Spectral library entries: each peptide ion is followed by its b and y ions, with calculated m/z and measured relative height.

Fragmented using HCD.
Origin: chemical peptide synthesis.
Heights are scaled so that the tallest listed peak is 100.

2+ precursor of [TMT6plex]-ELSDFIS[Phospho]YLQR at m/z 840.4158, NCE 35
{175.119, 47} [y1]
{303.178, 11} [y2]
{359.213, 64} [b1]
{416.262, 9} [y3]
{472.297, 31} [b2]
{559.329, 13} [b3]
{579.325, 18} [y4]
{674.356, 100} [b4]
{821.424, 37} [b5]
{934.508, 13} [b6]

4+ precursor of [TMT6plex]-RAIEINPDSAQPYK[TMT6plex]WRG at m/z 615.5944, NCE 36
{350.221, 92} [b4^2]
{406.763, 23} [b5^2]
{463.785, 100} [b6^2]
{511.939, 15} [y11^3]
{518.300, 54} [y6^2]
{569.825, 54} [b8^2]
{582.330, 15} [y7^2]
{613.341, 31} [b9^2]
{617.848, 23} [y8^2]
{648.859, 23} [b10^2]
{661.364, 100} [y9^2]
{699.435, 23} [b4]
{712.888, 23} [b11^2]
{718.878, 38} [y10^2]
{767.404, 100} [y11^2]
{812.519, 8} [b5]
{824.426, 15} [y12^2]
{926.562, 23} [b6]
{1035.594, 23} [y6]

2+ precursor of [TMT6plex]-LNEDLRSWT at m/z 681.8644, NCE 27
{306.145, 1} [y2]
{343.254, 5} [b1]
{457.297, 2} [b2]
{485.780, 10} [b6^2]
{529.296, 5} [b7^2]
{549.278, 1} [y4]
{586.340, 4} [b3]
{622.335, 14} [b8^2]
{662.362, 92} [y5]
{701.367, 100} [b4]
{777.389, 4} [y6]
{814.451, 2} [b5]
{906.432, 1} [y7]
{1020.474, 7} [y8]